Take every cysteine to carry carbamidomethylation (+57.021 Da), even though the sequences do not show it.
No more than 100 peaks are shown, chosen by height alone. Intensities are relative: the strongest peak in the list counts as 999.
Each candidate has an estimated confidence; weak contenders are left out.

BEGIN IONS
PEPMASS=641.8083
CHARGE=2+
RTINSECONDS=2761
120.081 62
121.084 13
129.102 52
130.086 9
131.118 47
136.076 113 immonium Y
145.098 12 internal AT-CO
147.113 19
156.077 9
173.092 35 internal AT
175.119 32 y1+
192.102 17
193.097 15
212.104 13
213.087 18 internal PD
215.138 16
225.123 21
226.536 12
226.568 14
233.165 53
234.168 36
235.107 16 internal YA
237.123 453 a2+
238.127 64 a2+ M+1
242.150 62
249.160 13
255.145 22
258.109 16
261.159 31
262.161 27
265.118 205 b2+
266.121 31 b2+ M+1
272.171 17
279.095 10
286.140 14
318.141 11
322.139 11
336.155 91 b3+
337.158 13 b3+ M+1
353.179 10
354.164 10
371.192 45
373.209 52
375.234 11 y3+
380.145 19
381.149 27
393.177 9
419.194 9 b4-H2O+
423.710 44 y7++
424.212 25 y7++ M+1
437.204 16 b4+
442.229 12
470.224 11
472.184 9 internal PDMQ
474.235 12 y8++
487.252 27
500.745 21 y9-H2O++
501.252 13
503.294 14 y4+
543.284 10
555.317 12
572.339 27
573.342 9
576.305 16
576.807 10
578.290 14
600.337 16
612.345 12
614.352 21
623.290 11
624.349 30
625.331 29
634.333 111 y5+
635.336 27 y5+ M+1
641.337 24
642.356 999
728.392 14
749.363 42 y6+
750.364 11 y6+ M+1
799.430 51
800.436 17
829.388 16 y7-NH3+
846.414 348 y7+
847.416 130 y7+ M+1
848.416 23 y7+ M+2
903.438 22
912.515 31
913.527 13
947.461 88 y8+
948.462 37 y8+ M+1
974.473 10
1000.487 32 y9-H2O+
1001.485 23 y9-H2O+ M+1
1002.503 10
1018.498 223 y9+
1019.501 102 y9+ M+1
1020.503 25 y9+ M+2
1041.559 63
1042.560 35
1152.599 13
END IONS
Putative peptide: TYATPDMQLSR
Reliability: 0.99
PTMs: none; Explained intensity: 51%; Protein match: DUF3352 domain-containing protein (Ferpe_0476, H9UAS2); Precursor neutral mass: 1281.602 Da; Order taken from the database: T1-Y2, L9-S10
Further peaks fit a co-eluting peptide: IQEIAQLNPEK (2+), giving y1+ 147.113, b2+ 242.150, b3+ 371.192, y3+ 373.209, y4+ 487.252, b5+ 555.317, y5+ 600.337, y6+ 728.392, y7+ 799.430, y8+ 912.515, y9+ 1041.559

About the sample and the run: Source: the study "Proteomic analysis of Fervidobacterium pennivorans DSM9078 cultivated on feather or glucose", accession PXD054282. Organism(s): Fervidobacterium pennivorans DSM 9078. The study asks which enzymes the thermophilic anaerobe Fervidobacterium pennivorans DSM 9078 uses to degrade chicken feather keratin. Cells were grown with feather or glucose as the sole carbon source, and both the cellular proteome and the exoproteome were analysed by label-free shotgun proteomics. Sample details: strain: DSM 9078; genome: CP003260. Protease: trypsin. Which instrument? Orbitrap Exploris 480.